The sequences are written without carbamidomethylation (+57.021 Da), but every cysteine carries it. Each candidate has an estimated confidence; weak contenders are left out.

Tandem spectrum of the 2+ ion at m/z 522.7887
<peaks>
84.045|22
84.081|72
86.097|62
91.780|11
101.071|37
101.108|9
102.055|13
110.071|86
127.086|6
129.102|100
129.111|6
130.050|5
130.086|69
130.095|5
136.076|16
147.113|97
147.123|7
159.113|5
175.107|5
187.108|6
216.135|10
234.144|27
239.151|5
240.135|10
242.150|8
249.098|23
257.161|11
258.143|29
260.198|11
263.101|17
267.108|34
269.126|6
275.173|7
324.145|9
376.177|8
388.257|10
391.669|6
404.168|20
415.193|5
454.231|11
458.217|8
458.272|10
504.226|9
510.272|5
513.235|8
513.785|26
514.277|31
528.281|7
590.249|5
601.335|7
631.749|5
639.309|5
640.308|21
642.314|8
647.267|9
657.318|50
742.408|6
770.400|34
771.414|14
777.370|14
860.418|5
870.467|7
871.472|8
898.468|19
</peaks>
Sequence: ERELELQK
ID confidence: high, 99%
Modified residues: none
Chemical formula: C44H77N13O16
Calculated monoisotopic mass: 1043.5611 Da
Precursor error: +1.6 ppm
Matched intensity: 62%
Cleavages seen: 6 of 7
Organism: Mus musculus
Neutral mass: 1043.563 Da
Order taken from the database: R2-E3
Explained peaks: imm E-H2O 84.05 | imm K-NH3 84.08 | imm L/I 86.10 | imm Q 101.07 | imm K 101.11 | a1 102.06 | y1-H2O 129.10 | y1-NH3 130.09 | y1 147.11 | LQ internal 242.15 | y2-H2O 257.16 | y2-NH3 258.14 | b2-NH3 269.13 | y2 275.17 | y3 388.26 | b3 415.19 | y7^2 458.27 | b4-H2O 510.27 | prec-H2O^2 513.79 | prec-NH3^2 514.28 | b4 528.28 | b5-H2O 639.31 | b5 657.32 | y6-NH3 742.41 | b6 770.40 | a7 870.47 | a7 iso1 871.47 | b7 898.47

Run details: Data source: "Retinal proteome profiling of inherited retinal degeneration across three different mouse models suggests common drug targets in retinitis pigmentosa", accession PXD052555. Species sampled: Mus musculus. Experimental condition: material: retina; genotype: wild type; health: healthy; time: postnatal day 38; setting: dark rearing to postnatal day 28, then cyclic light rearing for 9 days; sex: female. The digestion used trypsin. Acquisition: HCD on Q Exactive.